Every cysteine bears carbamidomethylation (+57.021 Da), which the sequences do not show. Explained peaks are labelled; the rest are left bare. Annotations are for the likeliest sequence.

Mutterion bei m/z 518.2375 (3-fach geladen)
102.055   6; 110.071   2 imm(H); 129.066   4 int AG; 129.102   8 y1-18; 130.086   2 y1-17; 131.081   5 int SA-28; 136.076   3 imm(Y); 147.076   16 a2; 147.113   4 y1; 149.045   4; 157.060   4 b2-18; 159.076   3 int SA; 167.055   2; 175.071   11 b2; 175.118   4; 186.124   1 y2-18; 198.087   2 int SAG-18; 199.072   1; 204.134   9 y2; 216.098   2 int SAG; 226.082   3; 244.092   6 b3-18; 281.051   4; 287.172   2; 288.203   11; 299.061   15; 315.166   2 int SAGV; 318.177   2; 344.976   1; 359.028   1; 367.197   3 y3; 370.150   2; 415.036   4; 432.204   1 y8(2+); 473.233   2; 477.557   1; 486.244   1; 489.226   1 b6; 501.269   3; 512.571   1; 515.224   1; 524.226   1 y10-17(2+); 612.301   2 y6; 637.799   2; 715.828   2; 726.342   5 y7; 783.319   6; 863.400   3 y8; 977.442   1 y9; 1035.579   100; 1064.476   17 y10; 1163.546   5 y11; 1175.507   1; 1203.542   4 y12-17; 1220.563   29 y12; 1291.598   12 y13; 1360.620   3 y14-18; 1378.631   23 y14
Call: SSSAGVSNHNSSAYGK (confident, 99%)
PTMs: none | Theoretical neutral mass: 1551.6914 Da | Bonds covered: 12 of 15 | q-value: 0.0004 | Residues whose order the peaks leave open: S11-A13

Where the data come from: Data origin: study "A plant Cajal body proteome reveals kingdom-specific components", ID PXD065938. Sample species: Nicotiana benthamiana. Sample conditions: material: leaf nuclear fractions and isolated Cajal bodies; extract: fluorescence-activated sorted nuclei and particles, crosslink reversed; method: label-free, Orbitrap Exploris 480, top20 HCD; pooled peak list. Protein digestion was performed with trypsin. Where isotope peaks gave a fragment's charge, it was converted to its singly charged m/z.